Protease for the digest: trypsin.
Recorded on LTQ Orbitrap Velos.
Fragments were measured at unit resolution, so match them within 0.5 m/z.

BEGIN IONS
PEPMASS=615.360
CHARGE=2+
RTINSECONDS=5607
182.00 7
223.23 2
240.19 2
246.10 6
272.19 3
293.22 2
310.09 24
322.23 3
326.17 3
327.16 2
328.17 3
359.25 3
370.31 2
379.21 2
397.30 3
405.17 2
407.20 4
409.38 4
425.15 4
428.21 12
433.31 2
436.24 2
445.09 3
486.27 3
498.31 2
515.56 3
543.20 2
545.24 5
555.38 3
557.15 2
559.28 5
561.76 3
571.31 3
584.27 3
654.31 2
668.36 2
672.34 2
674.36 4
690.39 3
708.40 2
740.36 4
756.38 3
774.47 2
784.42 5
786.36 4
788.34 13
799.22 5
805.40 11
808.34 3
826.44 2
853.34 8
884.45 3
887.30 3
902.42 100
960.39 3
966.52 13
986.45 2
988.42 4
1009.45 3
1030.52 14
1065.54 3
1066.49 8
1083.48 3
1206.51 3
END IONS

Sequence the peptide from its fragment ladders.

Precursor m/z 615.360, charge 2+, neutral mass 1228.705 Da.

y series (read from the C-terminus; start 19.018, water plus a proton):
y2 246.10: +227.08 = tentatively A + R, or K/Q + V, or L/I + N, order unknown
y3 359.25: +113.15 = L/I
y4 545.24: +185.99 = W
y5 708.40: +163.16 = Y
y6 805.40: +97.00 = P
y7 902.42: +97.02 = P
y8 1030.52: +128.10 = K/Q
Mass difference, last y ion to MH+: 199.19 = tentatively A + K/Q, order unknown

For the b series, read from the N-terminus and start from a proton (1.007):
b? 328.17: +327.16 = a gap of unknown composition
b? 425.15: +96.98 = P
b? 1083.48: +658.33 = a gap of unknown composition
From the last b ion up to MH+ less water: 128.22 = K/Q

Between the cleavages of b 1083.48 and y 246.10, by the precursor mass: 98.86 = V

Together the steps give <199.19>(K/Q)PPYWLV(K/Q), with each open stretch written as its mass. L is written for L/I.

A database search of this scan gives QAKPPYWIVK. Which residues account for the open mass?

199.19 Da is QA, whose residues add up to 199.096.
Whole peptide: calculated 1228.697 Da, measured 1228.705.

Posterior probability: 99%
Marked peaks: b2-H2O (182.00); y2 (246.10); b3-H2O (310.09); b3 (328.17); y3 (359.25); b4-H2O (407.20); b4 (425.15); y4 (545.24); y5 (708.40); y6-NH3 (788.34); y6 (805.40); b7-H2O (853.34); y7-H2O (884.45); y7 (902.42); b8-H2O (966.52); y8 (1030.52); b9-H2O (1065.54); b9-NH3 (1066.49); b9 (1083.48)